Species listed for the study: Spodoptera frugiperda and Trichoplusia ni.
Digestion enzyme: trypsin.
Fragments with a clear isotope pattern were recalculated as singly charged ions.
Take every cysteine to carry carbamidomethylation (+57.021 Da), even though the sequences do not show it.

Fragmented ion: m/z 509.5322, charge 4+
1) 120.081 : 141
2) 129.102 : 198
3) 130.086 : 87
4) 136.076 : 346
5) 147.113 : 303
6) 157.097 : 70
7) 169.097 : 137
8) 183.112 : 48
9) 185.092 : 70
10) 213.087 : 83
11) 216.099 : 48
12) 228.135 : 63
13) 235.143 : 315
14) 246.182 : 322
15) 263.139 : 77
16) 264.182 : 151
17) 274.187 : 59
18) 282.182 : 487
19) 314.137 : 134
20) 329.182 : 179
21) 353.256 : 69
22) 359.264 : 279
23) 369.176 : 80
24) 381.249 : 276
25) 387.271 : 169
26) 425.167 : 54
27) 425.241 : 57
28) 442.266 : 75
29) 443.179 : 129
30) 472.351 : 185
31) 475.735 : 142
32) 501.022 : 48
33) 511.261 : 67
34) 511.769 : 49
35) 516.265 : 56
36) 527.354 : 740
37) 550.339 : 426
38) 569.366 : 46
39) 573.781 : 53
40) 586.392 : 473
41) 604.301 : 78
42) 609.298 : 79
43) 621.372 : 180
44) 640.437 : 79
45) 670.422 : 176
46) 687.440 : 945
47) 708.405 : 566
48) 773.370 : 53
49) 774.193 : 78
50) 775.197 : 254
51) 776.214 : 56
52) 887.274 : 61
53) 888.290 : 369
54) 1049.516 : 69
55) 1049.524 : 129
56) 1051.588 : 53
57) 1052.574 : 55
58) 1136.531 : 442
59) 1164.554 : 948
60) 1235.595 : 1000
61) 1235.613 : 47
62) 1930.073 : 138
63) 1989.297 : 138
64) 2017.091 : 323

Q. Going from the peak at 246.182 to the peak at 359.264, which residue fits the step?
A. The residue mass of leucine or isoleucine (L/I) is 113.084, which matches the gap of 113.082.

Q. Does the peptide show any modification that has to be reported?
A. No, none.

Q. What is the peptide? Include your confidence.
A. SPLHKEEEVDALTNLLVK (99%)

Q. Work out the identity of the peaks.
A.
129.102 y(1)-H2O+
130.086 y(1)-NH3+
147.113 y(1)+
157.097 a(2)+
185.092 b(2)+
216.099 int TN
228.135 int NL
246.182 y(2)+
329.182 int LTN
359.264 y(3)+
442.266 int LTNL
472.351 y(4)+
475.735 b(8)++
516.265 b(9)-H2O++
569.366 y(5)-NH3+
573.781 b(10)-H2O++
586.392 y(5)+
609.298 b(11)-H2O++
670.422 y(6)-NH3+
687.440 y(6)+
773.370 b(14)-H2O++
1049.524 b(9)+
1164.554 b(10)+
1235.595 b(11)+
1930.073 y(17)-H2O+